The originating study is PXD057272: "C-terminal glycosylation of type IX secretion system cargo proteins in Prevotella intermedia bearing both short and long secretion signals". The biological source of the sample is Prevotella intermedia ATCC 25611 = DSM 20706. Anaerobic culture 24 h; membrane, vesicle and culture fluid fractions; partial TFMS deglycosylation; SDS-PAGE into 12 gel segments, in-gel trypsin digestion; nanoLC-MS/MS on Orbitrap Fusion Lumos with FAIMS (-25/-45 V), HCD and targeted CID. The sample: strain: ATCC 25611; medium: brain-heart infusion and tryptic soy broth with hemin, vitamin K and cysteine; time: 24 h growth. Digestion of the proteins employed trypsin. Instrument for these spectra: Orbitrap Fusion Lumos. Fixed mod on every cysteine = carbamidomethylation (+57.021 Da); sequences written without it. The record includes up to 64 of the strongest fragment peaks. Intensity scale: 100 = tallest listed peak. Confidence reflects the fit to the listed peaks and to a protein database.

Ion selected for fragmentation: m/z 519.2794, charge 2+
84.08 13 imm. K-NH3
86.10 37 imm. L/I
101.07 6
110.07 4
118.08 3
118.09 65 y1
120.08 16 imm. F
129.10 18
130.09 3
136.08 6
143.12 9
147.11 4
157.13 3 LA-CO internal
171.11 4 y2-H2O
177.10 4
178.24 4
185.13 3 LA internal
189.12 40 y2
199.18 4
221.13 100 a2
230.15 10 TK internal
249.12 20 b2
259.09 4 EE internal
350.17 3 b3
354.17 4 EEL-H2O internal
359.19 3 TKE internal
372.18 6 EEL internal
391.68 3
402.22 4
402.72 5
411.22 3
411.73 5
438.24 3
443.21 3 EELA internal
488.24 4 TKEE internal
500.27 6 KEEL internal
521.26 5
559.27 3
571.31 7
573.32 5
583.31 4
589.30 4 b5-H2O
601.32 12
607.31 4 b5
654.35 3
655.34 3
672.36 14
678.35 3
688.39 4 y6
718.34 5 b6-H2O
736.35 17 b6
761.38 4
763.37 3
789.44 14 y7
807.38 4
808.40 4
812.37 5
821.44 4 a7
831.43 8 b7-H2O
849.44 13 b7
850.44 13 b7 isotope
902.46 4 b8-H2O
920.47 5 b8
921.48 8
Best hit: TFTKEELAV [firm]
Mods: none | Theoretical neutral mass: 1036.5441 Da | Share of listed intensity explained: 71% | Bond coverage: 6 of 8 | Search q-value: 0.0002 | Peptide ends: one end was not made by the enzyme